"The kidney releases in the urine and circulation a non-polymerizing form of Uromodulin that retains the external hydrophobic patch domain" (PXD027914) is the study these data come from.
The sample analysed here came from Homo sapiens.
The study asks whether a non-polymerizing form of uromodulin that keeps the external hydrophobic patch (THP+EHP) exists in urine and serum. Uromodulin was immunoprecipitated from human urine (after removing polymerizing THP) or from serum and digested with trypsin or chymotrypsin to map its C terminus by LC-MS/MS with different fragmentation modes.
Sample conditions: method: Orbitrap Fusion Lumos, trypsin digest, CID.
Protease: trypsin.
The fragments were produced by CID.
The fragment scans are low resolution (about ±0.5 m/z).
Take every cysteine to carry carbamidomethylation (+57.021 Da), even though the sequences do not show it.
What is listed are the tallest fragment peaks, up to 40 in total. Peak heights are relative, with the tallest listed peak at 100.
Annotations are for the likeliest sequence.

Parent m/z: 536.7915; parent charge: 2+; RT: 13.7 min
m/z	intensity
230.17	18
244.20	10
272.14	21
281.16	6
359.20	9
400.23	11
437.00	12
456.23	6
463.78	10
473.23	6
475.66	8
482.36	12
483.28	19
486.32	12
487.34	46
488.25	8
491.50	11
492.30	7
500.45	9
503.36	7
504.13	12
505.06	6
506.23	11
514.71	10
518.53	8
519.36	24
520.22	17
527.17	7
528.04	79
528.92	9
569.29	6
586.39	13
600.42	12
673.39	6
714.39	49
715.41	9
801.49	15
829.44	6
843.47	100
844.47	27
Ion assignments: 272.14 y2; 400.23 y3; 487.34 y4; 244.20 y4²⁺; 600.42 y5; 714.39 y6; 843.47 y7; 486.32 y8²⁺; 230.17 b2; 359.20 b3; 473.23 b4; 586.39 b5; 673.39 b6; 801.49 b7; 456.23 b4-NH3; 569.29 b5-NH3; 528.04 precursor-H2O²⁺; 488.25 y4 M+1; 715.41 y6 M+1; 844.47 y7 M+1
Likeliest peptide: TKENISQPR
Conf.: 0.99
Modified residues: none | Source protein: Pro-epidermal growth factor (EGF, P01133) | Precursor neutral mass: 1071.568 Da